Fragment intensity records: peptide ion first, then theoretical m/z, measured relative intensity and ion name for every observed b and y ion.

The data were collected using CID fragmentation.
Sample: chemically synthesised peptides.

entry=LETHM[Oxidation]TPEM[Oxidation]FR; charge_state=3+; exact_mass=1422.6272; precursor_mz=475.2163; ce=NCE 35
ProductMz	intensity	annotation
1102.454	1	b9+
943.401	1	y7+
826.376	1	b7+
796.366	1	y6+
729.324	5	b6+
695.318	14	y5+
655.779	12	y10++
628.276	1	b5+
598.265	4	y4+
591.258	55	y9++
551.731	1	b9++
540.734	2	y8++
481.241	1	b4+
469.223	100	y3+
413.692	1	b7++
398.687	3	y6++
365.165	5	b6++
348.163	14	y5++
344.182	1	b3+
322.187	1	y2+
314.642	1	b5++
243.134	11	b2+
241.124	1	b4++
235.115	1	y3++
175.119	2	y1+
$$$$

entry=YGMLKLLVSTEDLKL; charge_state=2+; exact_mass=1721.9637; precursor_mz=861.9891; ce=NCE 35
ProductMz	intensity	annotation
1591.876	1	b14+
1559.908	1	y14+
1502.886	1	y13+
1463.781	64	b13+
1371.846	4	y12+
1350.697	54	b12+
1258.762	26	y11+
1235.670	12	b11+
1130.667	65	y10+
1106.628	9	b10+
1017.583	53	y9+
1005.580	18	b9+
918.548	100	b8+
904.499	49	y8+
819.480	59	b7+
805.430	93	y7+
796.442	40	b14++
780.457	6	y14++
751.947	13	y13++
732.394	8	b13++
718.398	19	y6+
706.396	37	b6+
686.427	7	y12++
675.852	10	b12++
629.884	5	y11++
618.339	7	b11++
617.350	15	y5+
593.312	9	b5+
509.295	1	y9++
503.294	2	b9++
488.308	7	y4+
465.217	11	b4+
410.243	1	b7++
403.219	1	y7++
373.281	17	y3+
352.133	12	b3+
260.197	7	y2+
$$$$

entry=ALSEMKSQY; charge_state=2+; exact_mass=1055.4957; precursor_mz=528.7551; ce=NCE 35
ProductMz	intensity	annotation
985.466	1	y8+
875.429	57	b8+
872.382	100	y7+
785.350	14	y6+
747.371	3	b7+
660.339	6	b6+
656.307	29	y5+
532.244	1	b5+
525.267	1	y4+
493.237	6	y8++
438.218	25	b8++
436.695	29	y7++
401.203	10	b4+
397.172	7	y3+
374.189	1	b7++
310.140	3	y2+
272.160	8	b3+
185.128	22	b2+
182.081	22	y1+
$$$$

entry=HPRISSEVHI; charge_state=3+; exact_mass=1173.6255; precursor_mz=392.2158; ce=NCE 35
ProductMz	intensity	annotation
906.479	7	b8+
807.411	2	b7+
784.420	1	y7+
678.368	1	b6+
671.336	6	y6+
591.336	1	b5+
584.304	3	y5+
522.273	56	b9++
519.291	100	y9++
504.304	1	b4+
497.272	2	y4+
470.764	4	y8++
453.743	55	b8++
404.209	19	b7++
368.229	21	y3+
336.172	33	y6++
296.172	3	b5++
292.656	1	y5++
269.161	13	y2+
249.140	4	y4++
235.119	2	b2+
196.114	1	b3++
132.102	12	y1+
118.063	1	b2++
$$$$

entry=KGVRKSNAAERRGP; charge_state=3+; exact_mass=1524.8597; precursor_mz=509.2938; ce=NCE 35
ProductMz	intensity	annotation
1041.580	30	b10+
912.537	2	b9+
841.500	2	b8+
770.463	2	b7+
756.411	1	y7+
705.905	9	b13++
699.390	9	y13++
685.374	5	y6+
670.879	5	y12++
656.420	10	b6+
621.345	4	y11++
614.337	1	y5+
599.344	10	b11++
569.388	6	b5+
543.294	35	y10++
521.294	5	b10++
485.294	12	y4+
479.247	12	y9++
441.293	10	b4+
435.731	7	y8++
421.254	4	b8++
385.735	2	b7++
378.709	9	y7++
343.191	3	y6++
329.193	10	y3+
307.672	2	y5++
285.198	2	b5++
285.192	2	b3+
243.151	100	y4++
221.150	1	b4++
186.124	2	b2+
173.092	6	y2+
$$$$

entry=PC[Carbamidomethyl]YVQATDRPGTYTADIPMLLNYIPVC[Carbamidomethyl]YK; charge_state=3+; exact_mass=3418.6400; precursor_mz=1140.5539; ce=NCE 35
ProductMz	intensity	annotation
1910.975	33	y16+
1909.875	19	b17+
1809.928	3	y15+
1796.791	5	b16+
1738.891	5	y14+
1681.764	3	b15+
1661.801	2	y28++
1623.864	13	y13+
1610.727	4	b14+
1581.786	13	y27++
1510.780	86	y12+
1509.679	8	b13+
1500.254	6	y26++
1450.720	12	y25++
1413.727	2	y11+
1377.667	64	b24++
1351.172	13	y23++
1346.616	6	b12+
1300.648	3	y22++
1282.686	8	y10+
1245.568	9	b11+
1239.593	9	b22++
1188.547	5	b10+
1169.602	33	y9+
1165.084	2	y20++
1126.030	13	b20++
1116.558	4	y19++
1091.494	25	b9+
1088.047	12	y18++
1069.488	15	b19++
1056.518	61	y8+
1037.523	18	y17++
1003.967	17	b18++
955.991	87	y16++
955.441	87	b17++
942.475	41	y7+
935.393	16	b8+
905.468	5	y15++
898.899	36	b16++
869.949	11	y14++
841.386	6	b15++
820.366	6	b7+
779.412	20	y6+
755.893	19	y12++
755.343	19	b13++
719.318	5	b6+
707.367	9	y11++
666.328	100	y5+
648.281	11	b5+
623.288	3	b11++
585.305	5	y9++
569.275	2	y4+
546.251	1	b9++
528.763	2	y8++
520.222	13	b4+
470.207	13	y3+
421.154	5	b3+
390.210	1	y6++
$$$$

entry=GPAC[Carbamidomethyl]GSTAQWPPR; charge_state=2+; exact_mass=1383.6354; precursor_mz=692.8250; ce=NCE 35
ProductMz	intensity	annotation
1230.568	5	y11+
1210.531	2	b12+
1159.531	7	y10+
1113.478	3	b11+
1016.425	57	b10+
999.501	31	y9+
942.479	8	y8+
855.447	12	y7+
830.346	10	b9+
754.399	14	y6+
702.288	2	b8+
683.362	100	y5+
664.314	69	y12++
631.250	4	b7+
615.788	4	y11++
580.269	6	y10++
555.304	22	y4+
530.203	2	b6+
500.254	2	y9++
443.171	3	b5+
428.227	2	y7++
386.149	5	b4+
369.224	69	y3+
272.172	4	y2+
226.119	1	b3+
$$$$

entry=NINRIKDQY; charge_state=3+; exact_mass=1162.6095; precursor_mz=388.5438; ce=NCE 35
ProductMz	intensity	annotation
936.490	1	y7+
854.484	1	b7+
739.457	1	b6+
666.346	1	y5+
611.362	1	b5+
553.262	2	y4+
525.291	17	y8++
498.278	1	b4+
491.775	35	b8++
468.749	100	y7++
427.746	4	b7++
425.167	1	y3+
411.727	1	y6++
370.232	7	b6++
342.177	7	b3+
333.676	1	y5++
310.140	3	y2+
306.185	1	b5++
277.134	1	y4++
249.643	1	b4++
228.134	18	b2+
182.081	15	y1+
$$$$

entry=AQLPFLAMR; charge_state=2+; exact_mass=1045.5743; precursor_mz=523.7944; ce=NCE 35
ProductMz	intensity	annotation
872.470	3	b8+
847.486	42	y7+
741.429	4	b7+
734.402	100	y6+
670.392	5	b6+
637.349	3	y5+
557.308	1	b5+
490.281	3	y4+
488.276	4	y8++
424.247	13	y7++
410.240	5	b4+
377.197	6	y3+
367.705	3	y6++
319.178	1	y5++
313.187	38	b3+
306.159	5	y2+
200.103	33	b2+
175.119	3	y1+
$$$$

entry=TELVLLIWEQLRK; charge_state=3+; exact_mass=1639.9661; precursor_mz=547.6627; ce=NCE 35
ProductMz	intensity	annotation
1225.683	1	b10+
1198.731	1	y9+
1097.624	1	b9+
972.562	1	y7+
968.582	1	b8+
859.478	1	y6+
782.502	1	b7+
770.466	5	y12++
747.938	1	b12++
705.945	100	y11++
673.399	1	y5+
669.418	1	b6+
649.403	21	y10++
599.869	10	y9++
556.334	1	b5+
544.357	1	y4+
486.785	1	y7++
443.250	1	b4+
430.243	1	y6++
416.298	1	y3+
344.182	3	b3+
337.203	1	y5++
303.214	1	y2+
231.098	11	b2+
$$$$